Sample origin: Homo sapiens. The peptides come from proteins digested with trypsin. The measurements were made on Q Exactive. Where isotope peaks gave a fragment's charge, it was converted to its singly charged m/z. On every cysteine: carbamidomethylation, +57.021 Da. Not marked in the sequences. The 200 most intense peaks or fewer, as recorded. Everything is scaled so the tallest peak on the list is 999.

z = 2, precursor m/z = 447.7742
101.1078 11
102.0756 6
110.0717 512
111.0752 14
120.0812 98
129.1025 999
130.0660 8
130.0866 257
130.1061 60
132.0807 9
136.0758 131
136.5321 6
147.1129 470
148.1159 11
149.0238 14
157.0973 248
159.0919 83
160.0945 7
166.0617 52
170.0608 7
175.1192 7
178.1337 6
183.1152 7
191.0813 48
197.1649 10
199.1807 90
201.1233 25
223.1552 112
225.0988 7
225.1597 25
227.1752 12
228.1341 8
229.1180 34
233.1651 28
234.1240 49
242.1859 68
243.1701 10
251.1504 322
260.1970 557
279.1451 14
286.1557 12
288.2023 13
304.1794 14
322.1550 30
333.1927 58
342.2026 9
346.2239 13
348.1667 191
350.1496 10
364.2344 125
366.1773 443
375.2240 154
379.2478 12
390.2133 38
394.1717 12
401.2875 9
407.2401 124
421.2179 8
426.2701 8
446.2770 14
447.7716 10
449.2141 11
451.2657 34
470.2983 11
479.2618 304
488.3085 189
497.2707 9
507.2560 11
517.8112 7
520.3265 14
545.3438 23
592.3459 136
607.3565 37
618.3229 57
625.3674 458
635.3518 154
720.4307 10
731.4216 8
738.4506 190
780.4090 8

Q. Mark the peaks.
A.
147.1129 → y1 +K
260.1970 → y2 +L
375.2240 → y3 +D
488.3085 → y4 +L
625.3674 → y5 +H
738.4506 → y6 +I
157.0973 → b1 +[Carbamyl]-I
407.2401 → b3 +IH
520.3265 → b4 +L
635.3518 → b5 +D
130.0866 → y1-NH3
243.1701 → y2-NH3
470.2983 → y4-H2O
607.3565 → y5-H2O
304.1794 → y5-H2O^2
129.1025 → a1
242.1859 → a2
379.2478 → a3
447.7716 → p^2
201.1233 → internal-LD-CO
223.1552 → internal-IH-CO
229.1180 → internal-LD
251.1504 → internal-IH
342.2026 → internal-LDL
364.2344 → internal-IHL
366.1773 → internal-HLD
479.2618 → internal-IHLD
101.1078 → immonium K
110.0717 → immonium H
111.0752 → immonium H 13C
130.1061 → a1 13C
148.1159 → y1 13C

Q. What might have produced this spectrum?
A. [Carbamyl]-IIHLDLK
Certainty: 85%

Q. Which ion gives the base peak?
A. The peak at m/z 129.1025 is assigned to a1, which represents the first residue (I), charge 1+, minus CO.

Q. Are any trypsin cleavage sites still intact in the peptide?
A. The peptide contains none.